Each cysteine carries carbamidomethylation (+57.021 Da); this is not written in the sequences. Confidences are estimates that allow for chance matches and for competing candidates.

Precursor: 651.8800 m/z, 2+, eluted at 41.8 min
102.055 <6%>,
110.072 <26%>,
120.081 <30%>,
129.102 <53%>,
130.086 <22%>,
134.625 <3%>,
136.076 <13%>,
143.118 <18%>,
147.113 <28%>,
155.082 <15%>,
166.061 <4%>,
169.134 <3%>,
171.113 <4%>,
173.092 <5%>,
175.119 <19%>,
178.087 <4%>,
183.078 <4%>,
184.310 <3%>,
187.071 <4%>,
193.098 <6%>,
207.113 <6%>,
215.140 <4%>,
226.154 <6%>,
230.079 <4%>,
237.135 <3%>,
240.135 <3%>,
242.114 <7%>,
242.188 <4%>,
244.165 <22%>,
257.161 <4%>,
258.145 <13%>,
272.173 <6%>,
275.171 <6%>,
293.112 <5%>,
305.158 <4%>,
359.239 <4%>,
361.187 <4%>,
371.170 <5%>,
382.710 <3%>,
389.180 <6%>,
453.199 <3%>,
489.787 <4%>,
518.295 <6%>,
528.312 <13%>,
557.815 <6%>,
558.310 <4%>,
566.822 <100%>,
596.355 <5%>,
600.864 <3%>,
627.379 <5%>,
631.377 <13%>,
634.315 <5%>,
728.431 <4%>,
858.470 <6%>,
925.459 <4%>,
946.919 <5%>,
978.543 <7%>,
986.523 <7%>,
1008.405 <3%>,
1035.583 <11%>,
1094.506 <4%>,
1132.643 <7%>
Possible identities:
- GLPGSFIKEVQK [fairly confident]
Monoisotopic mass: 1301.7343 Da
Annotation: 102.06 (imm. E), 120.08 (imm. F), 129.10 (y1-H2O+), 130.09 (y1-NH3+), 143.12 (a2+), 147.11 (y1+), 155.08 (int PG), 171.11 (b2+), 242.11 (int PGS), 242.19 (int IK), 257.16 (y2-H2O+), 258.15 (y2-NH3+), 275.17 (y2+), 389.18 (int PGSF), 489.79 (y8++), 518.30 (y9++), 557.82 (y10-H2O++), 558.31 (y10-NH3++), 566.82 (y10++), 631.38 (y5+), 1035.58 (y9+), 1132.64 (y10+)

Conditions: The sample analysed here came from Homo sapiens. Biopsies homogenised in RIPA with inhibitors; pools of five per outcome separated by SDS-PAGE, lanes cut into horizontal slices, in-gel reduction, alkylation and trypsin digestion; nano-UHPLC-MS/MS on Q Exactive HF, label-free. Recorded for this sample: run type: fraction series; material: kidney cortex biopsy, pooled; fraction: gel slice 11. Enzyme: trypsin. Measured on Q Exactive HF.